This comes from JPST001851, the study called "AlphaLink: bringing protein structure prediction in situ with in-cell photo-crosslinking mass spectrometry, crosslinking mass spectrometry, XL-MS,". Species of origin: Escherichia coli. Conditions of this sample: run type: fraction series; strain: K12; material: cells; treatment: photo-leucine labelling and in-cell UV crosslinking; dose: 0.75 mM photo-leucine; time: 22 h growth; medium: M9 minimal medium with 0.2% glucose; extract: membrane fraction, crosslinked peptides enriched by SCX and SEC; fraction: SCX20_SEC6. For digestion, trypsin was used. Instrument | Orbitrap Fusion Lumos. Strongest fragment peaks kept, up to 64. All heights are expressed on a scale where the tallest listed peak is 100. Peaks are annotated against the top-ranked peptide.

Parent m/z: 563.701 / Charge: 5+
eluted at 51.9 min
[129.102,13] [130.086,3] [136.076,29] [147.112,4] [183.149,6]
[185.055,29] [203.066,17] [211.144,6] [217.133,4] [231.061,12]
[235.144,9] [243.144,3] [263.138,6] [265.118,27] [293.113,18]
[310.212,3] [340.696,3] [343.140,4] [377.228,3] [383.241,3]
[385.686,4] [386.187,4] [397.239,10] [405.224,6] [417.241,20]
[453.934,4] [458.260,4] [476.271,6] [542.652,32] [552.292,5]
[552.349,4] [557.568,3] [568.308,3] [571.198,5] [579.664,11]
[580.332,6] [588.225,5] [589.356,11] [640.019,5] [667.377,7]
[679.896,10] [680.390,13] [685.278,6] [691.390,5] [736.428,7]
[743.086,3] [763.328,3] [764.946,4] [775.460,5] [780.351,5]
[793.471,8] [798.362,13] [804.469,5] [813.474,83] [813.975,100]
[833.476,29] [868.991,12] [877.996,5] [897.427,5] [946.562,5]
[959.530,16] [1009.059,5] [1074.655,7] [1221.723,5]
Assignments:
147.112  y1
476.271  y4
589.356  y5
736.428  y6
833.476  y7
417.241  y7^2
946.562  y8
1074.655  y9
1221.723  y10
679.896  y11^2
764.946  y13^2
813.474  y14^2
542.652  y14^3
877.996  y15^2
959.530  y16^2
640.019  y16^3
1009.059  y17^2
743.086  y19^3
231.061  b2
588.225  b5
685.278  b6
343.140  b6^2
798.362  b7
897.427  b8
129.102  y1-H2O
130.086  y1-NH3
458.260  y4-H2O
804.469  y14-H2O^2
868.991  y15-H2O^2
571.198  b5-NH3
780.351  b7-H2O
203.066  a2
183.149  internal-PL-CO
211.144  internal-PL
235.144  internal-VY-CO
243.144  internal-NK
263.138  internal-VY
265.118  internal-YE-CO
293.113  internal-YE
310.212  internal-PLV
405.224  internal-PGLH
552.292  internal-PGLHF
680.390  internal-PGLHFK
136.076  immonium Y
813.975  y14^2 13C
Best match: DDDNKPLVYEPGLHFKIPFIETVK
Confidence: confident
PTMs: none | Chemical formula: C132H200N30O38 | Calculated monoisotopic mass: 2813.4640 Da | Explained intensity: 83% | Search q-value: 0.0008 | Source protein: Modulator of FtsH protease HflC (hflC, P0ABC5) | Location: 40-63 | Neutral mass: 2813.469 Da